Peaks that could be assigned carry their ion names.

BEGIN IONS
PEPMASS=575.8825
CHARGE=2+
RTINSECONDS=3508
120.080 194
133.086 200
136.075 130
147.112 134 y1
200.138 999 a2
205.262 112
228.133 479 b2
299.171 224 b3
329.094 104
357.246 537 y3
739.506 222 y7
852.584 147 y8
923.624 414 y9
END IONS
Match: NIALGILVPIK
Confidence: near certain
PTMs: none
Calculated mass: 1149.7485 Da
Precursor mass error: +1.7 ppm
Organism: Caenorhabditis elegans

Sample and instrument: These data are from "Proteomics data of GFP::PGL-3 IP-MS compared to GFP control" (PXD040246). Origin (species): Caenorhabditis elegans. Digest: trypsin. Note that the data were acquired on Orbitrap Exploris 480 with HCD fragmentation.